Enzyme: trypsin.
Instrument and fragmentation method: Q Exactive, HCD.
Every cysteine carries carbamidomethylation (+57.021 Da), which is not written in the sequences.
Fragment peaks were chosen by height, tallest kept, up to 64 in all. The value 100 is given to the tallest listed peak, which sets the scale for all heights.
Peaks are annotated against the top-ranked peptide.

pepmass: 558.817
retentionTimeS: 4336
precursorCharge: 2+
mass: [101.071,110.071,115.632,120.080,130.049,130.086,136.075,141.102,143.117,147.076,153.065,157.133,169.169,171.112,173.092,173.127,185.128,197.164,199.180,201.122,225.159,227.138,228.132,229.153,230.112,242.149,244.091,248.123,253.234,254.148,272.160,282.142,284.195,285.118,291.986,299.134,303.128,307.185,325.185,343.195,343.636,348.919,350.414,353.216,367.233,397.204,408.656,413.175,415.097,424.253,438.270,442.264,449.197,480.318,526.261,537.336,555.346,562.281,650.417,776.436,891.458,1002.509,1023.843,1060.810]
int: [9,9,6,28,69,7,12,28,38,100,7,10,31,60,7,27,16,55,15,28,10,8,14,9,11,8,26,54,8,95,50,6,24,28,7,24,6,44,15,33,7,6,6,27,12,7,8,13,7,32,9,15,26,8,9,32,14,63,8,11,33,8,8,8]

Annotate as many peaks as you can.
147.076 (y1 +Q); 248.123 (y2 +T); 449.197 (y5 +GGS); 562.281 (y6 +L); 171.112 (b2 +VA); 272.160 (b3 +T); 442.264 (b5 +VA); 555.346 (b6 +I); 130.049 (y1-NH3); 230.112 (y2-H2O); 254.148 (b3-H2O); 353.216 (b4-H2O); 424.253 (b5-H2O); 537.336 (b6-H2O); 650.417 (b7-H2O); 143.117 (a2); 157.133 (int(AI-CO)); 173.092 (int(AT)); 173.127 (int(TV-CO)); 185.128 (int(AI)); 201.122 (int(TV)); 228.132 (int(LGG)); 284.195 (int(VAI)); 303.128 (int(GGST)); 343.195 (int(ATVA)); 101.071 (immonium Q)

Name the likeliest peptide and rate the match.
1. VATVAILGGSTQ: 0.98